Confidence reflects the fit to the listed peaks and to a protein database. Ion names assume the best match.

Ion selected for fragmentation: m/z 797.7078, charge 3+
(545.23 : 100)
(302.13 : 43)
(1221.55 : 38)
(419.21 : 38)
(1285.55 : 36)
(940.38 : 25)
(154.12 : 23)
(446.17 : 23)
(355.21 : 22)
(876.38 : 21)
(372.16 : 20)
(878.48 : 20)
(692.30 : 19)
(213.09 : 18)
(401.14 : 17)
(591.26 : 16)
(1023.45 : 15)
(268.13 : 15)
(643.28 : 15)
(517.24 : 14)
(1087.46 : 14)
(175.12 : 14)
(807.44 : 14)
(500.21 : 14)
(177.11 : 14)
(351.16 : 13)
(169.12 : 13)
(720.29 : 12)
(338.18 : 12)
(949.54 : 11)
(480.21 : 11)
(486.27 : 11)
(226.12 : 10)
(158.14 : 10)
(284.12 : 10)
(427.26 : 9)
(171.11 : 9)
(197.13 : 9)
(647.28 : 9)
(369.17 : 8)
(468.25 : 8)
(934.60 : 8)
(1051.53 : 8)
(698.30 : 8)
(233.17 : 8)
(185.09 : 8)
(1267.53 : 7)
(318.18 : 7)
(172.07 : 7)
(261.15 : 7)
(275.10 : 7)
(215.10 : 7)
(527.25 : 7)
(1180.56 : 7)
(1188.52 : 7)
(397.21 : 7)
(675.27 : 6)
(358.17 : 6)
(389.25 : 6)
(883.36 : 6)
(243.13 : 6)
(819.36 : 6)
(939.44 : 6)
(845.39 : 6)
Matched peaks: 175.12 (y1+), 419.21 (y3+), 591.26 (y5+), 720.29 (y6+), 883.36 (y7+), 940.38 (y8+), 1087.46 (y9+), 1188.52 (y10+), 1285.55 (y11+), 643.28 (y11++), 355.21 (y3-CH4SO+), 527.25 (y5-CH4SO+), 819.36 (y7-CH4SO+), 876.38 (y8-CH4SO+), 1023.45 (y9-CH4SO+), 1221.55 (y11-CH4SO+), 1267.53 (y11-H2O+), 698.30 (y12-H2O++), 275.10 (b2-NH3+), 446.17 (b4-NH3+), 545.23 (b5-NH3+), 692.30 (b6-NH3+), 318.18 (int FIG)
Best match: QYGNVFIGVQPTFGYEGDPM(+15.99)R 90%
Modified residues: oxidation on M20
Calculated mass: 2390.1001 Da
Bonds covered: 9 of 20
Measured neutral mass: 2390.102 Da
Stretches of unproven order: Q1-Q10, G17-D18, P19-M20

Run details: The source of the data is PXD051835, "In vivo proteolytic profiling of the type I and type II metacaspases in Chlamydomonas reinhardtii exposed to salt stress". The sample comes from Chlamydomonas reinhardtii. The digestion used trypsin. MS instrument: Q Exactive HF.